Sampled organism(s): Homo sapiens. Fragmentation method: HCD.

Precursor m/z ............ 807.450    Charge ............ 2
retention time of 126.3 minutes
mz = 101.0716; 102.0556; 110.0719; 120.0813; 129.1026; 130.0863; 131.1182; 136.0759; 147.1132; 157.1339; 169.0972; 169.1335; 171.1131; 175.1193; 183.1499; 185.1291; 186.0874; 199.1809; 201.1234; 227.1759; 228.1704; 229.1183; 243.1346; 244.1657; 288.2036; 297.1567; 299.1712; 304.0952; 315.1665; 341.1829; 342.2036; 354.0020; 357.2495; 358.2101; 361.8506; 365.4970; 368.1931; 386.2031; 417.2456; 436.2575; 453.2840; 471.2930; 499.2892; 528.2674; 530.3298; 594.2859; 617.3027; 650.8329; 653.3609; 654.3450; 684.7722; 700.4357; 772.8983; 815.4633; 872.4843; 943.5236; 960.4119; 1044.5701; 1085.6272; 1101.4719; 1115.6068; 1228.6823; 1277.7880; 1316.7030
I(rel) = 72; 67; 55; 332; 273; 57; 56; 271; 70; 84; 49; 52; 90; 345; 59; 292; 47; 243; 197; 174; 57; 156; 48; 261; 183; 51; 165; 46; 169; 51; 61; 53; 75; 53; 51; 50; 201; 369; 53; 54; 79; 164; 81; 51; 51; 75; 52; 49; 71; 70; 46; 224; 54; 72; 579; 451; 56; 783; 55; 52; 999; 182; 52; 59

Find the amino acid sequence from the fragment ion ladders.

The precursor ion at m/z 807.450 carries charge 2+, so its neutral mass is 1612.885 Da.

Starting from water plus a proton (19.018), the y series reads from the C-terminus:
y1 175.1193: +156.1015 = R
y2 288.2036: +113.0843 = L/I
y3 417.2456: +129.0420 = E
y4 530.3298: +113.0842 = L/I
y6 700.4357: +170.1059 = maybe A + V, or G + L/I; order not shown
y7 815.4633: +115.0276 = D
y8 872.4843: +57.0210 = G
y9 943.5236: +71.0393 = A
y10 1044.5701: +101.0465 = T
y11 1115.6068: +71.0367 = A
y12 1228.6823: +113.0755 = L/I
Delta (MH+ - last y): 385.21 = a stretch of undetermined residues

From the N-terminus, the b series, with one proton (1.007) as its origin:
b2 185.1291: +184.1218 = maybe A + L/I; order not shown
b3 299.1712: +114.0421 = N
b4 386.2031: +87.0319 = S
b5 499.2892: +113.0861 = L/I

Sequence with mass gaps: <184.1218>NSLATAGD<170.1059>LELR. L = Leu or Ile.

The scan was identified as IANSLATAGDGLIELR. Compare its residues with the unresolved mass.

184.1218 Da is IA, whose residues add up to 184.121.
170.1059 Da is GL, whose residues add up to 170.106.
Whole peptide: calculated 1612.878 Da, measured 1612.885.

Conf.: 0.99
Marked peaks: {"1115.6068": "y11", "1044.5701": "y10", "872.4843": "y8", "943.5236": "y9", "386.2031": "b4", "175.1193": "y1", "185.1291": "b2", "199.1809": "int(LI-CO)", "700.4357": "y6", "368.1931": "b4-H2O", "201.1234": "int(SL)", "288.2036": "y2", "1228.6823": "y12", "227.1759": "int(LI)", "315.1665": "int(NSL)", "299.1712": "b3", "471.2930": "a5", "171.1131": "int(GL)", "157.1339": "a2", "499.2892": "b5", "815.4633": "y7", "653.3609": "b7-H2O", "654.3450": "b7-NH3", "102.0556": "imm. E", "417.2456": "y3", "358.2101": "a4", "297.1567": "int(NSL-H2O)", "530.3298": "y4", "243.1346": "int(IE)", "186.0874": "int(AN)"}